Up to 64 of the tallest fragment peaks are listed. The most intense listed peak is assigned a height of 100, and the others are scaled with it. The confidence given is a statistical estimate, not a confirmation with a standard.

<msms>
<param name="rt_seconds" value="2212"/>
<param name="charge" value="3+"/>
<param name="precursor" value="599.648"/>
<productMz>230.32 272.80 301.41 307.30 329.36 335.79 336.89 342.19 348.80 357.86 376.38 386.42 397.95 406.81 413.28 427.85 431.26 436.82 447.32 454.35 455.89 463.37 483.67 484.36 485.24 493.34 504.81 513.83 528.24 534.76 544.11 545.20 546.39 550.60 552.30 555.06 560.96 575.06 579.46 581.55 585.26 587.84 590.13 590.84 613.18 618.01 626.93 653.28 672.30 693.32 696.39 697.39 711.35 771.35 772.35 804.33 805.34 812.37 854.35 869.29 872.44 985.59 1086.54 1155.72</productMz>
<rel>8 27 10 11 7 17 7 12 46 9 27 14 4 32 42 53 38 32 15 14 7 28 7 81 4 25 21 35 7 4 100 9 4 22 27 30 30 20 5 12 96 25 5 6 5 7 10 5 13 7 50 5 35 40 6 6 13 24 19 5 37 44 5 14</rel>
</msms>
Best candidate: [+229.1629]-NC[+57.0215]PAVTLTS[+79.9663]PAK[+229.1629]
Reliability: 98%
Mods: a TMT 6/10/11-plex tag on the N-terminus, carbamidomethylation on C2, phosphorylation on S9 and a TMT 6/10/11-plex tag on K12
Molecular formula: C69[13C]8H132N17[15N]2O25PS
Explained intensity: 54%
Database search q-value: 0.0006
Source protein: Transcription factor 20 (TCF20, Q9UGU0)
Measured neutral mass: 1795.922 Da
Residues the ladder does not order: N1-A4
Assigned peaks:
544.11: b8++
484.36: b7-H2O++
427.85: b6-H2O++
985.59: b7
771.35: b5
872.44: b6
513.83: y7++
711.35: y4
406.81: y5++
436.82: b6++
463.37: y6++
272.80: y3++
376.38: y1
493.34: b7++
812.37: y5
504.81: y7-H2O++
447.32: y2
386.42: b5++
454.35: y6-H2O++
672.30: b4
307.30: y4-H3PO4++
626.93: b10-H3PO4++
357.86: y5-H3PO4++
693.32: y4-H2O
772.35: b5 M+1
1086.54: b8
534.76: b8-H2O++

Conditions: The biological material was derived from Homo sapiens. Conditions of this sample: strain: HEK293T; material: cells; extract: phosphopeptide enrichment (Fe-NTA); fraction: 6. The digesting enzyme was trypsin. Instrument: Orbitrap Fusion Lumos (fragmentation by CID). Low-resolution MS/MS; allow 0.5 m/z on fragment masses.